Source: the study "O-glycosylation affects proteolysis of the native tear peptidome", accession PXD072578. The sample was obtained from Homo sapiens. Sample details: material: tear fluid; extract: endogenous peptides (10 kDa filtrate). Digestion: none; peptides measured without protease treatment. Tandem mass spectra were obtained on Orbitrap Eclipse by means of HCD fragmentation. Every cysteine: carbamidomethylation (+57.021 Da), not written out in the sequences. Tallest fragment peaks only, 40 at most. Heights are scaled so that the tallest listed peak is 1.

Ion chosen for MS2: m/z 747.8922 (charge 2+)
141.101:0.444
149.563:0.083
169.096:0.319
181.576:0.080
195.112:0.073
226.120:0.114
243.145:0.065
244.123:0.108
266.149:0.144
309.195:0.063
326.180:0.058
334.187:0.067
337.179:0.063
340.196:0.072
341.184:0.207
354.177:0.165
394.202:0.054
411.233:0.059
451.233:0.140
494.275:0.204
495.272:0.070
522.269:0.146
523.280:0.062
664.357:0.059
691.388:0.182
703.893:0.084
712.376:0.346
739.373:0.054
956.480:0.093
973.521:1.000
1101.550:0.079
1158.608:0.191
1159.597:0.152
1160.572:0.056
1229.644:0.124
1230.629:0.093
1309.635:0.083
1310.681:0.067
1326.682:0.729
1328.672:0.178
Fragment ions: 341.184 = y3 +PPQ; 691.388 = y6 +PPR; 973.521 = y9 +PQG; 1158.608 = y11 +GQ; 1229.644 = y12 +A; 1326.682 = y13 +P; 712.376 = y14++ +P; 169.096 = b2 +AP; 266.149 = b3 +P; 394.202 = b5 +AG; 522.269 = b6 +Q; 226.120 = y2-H2O; 956.480 = y9-NH3; 141.101 = a2; 494.275 = a6; 739.373 = p-NH3++; 195.112 = internal PP; 354.177 = internal QPQ; 451.233 = internal PPAGQ
Assignment: APPAGQPQGPPRPPQ (0.99)
Error: -2.7 ppm
Explained intensity: 74%
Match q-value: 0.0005
Stretches of unproven order: P7-G9, P10-R12, P13-Q15